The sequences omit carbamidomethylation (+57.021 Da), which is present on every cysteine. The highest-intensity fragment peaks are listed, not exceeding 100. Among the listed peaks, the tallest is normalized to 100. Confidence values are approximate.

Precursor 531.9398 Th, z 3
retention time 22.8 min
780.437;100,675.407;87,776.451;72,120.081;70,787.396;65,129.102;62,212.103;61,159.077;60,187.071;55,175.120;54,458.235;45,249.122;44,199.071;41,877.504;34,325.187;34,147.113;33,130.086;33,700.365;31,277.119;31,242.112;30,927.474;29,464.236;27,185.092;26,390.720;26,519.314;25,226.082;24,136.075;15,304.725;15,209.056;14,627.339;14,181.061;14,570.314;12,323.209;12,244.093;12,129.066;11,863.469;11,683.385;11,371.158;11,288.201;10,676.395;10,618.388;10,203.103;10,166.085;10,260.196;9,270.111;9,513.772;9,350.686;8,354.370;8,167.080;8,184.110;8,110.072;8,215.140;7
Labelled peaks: y1 +R 175.120, y4 +PAD 458.235, y6 +PK 683.385, y7 +P 780.437, y7(2+) 390.720, y8 +M(ox) 927.474, y8(2+) 464.236, y9(2+) +V 513.772, y10(2+) +L 570.314, y11(2+) +N 627.339, b2 +EN 244.093, y8-CH4SO 863.469, b2-H2O 226.082, PPK internal 323.209, PNL internal 325.187
Suggested sequence: ENPNLVM(ox)PPKPADR, confident, 99%
Mods: oxidation on M7
Calculated mass: 1592.7981 Da
Mass error: -0.3 ppm
Share of listed intensity explained: 28%
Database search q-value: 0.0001
Precursor neutral mass: 1592.798 Da
Residues whose order the peaks leave open: E1-N2, P9-K10, P11-D13

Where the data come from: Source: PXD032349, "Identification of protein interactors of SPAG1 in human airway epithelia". Sampled organism(s): Homo sapiens. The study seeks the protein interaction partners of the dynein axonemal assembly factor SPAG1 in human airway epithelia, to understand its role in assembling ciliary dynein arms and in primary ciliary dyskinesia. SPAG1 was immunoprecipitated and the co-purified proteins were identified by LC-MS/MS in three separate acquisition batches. Digested with trypsin. Instrument: Q Exactive HF (fragmentation by HCD).